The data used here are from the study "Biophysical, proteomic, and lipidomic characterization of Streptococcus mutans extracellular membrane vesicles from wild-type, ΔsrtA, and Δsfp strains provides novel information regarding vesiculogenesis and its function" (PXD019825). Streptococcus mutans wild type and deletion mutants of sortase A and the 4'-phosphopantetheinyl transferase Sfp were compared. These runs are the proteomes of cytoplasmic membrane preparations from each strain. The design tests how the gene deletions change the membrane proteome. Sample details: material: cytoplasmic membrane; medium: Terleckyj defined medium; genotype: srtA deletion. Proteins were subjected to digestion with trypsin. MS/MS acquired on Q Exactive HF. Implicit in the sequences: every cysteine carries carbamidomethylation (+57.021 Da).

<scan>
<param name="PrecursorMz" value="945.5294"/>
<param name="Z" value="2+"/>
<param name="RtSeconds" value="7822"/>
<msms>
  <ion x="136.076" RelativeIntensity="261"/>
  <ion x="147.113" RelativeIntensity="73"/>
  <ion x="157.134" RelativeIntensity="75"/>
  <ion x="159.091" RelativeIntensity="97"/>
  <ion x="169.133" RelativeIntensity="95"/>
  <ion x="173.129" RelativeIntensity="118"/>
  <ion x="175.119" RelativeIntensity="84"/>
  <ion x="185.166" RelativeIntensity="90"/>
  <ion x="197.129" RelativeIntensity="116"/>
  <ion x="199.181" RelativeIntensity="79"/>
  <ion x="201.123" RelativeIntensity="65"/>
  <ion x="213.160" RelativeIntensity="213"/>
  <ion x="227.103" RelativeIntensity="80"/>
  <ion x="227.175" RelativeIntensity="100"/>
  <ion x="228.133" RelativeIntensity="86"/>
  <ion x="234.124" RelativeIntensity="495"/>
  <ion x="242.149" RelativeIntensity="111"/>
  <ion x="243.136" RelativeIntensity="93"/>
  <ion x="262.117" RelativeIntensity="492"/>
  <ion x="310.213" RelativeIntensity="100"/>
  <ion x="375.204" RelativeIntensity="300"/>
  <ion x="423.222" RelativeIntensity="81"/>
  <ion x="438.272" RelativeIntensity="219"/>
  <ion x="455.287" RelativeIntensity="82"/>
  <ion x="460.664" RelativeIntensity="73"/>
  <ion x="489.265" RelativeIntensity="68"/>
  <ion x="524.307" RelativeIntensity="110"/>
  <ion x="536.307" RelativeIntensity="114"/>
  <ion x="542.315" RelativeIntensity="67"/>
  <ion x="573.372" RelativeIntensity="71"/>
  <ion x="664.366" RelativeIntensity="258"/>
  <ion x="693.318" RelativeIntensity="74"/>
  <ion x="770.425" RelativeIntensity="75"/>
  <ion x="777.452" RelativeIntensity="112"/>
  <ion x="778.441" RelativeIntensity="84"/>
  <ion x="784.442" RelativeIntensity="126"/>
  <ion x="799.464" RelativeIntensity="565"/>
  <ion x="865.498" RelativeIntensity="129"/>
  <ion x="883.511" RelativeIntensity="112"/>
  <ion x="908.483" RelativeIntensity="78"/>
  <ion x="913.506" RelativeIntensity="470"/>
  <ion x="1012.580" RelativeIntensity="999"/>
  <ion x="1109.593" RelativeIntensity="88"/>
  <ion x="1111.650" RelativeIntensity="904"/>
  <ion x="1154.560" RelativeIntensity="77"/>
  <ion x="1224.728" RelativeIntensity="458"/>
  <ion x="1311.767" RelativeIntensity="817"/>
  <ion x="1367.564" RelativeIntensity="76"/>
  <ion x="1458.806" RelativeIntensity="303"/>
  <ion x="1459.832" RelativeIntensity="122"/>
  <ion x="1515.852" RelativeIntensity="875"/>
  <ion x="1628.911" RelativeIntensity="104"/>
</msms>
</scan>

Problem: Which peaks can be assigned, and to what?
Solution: 1012.580 (y9), 1111.650 (y10), 1515.852 (y14), 1311.767 (y12), 799.464 (y7), 234.124 (a2), 262.117 (b2), 913.506 (y8), 1224.728 (y11), 1458.806 (y13), 375.204 (b3), 213.160 (internal LV), 173.129 (internal SL-CO), 1628.911 (y15), 227.175 (internal LL), 243.136 (internal EL), 185.166 (internal LV-CO), 175.119 (y1), 227.103 (internal PE), 199.181 (internal LL-CO), 573.372 (y5), 201.123 (internal SL)

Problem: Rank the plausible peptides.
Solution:
- NFLGFSLVVNPELLTAR	confident, 99%

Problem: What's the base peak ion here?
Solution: m/z 1012.580 is assigned as y9, that is, the last 9 residues (VNPELLTAR), charge 1+.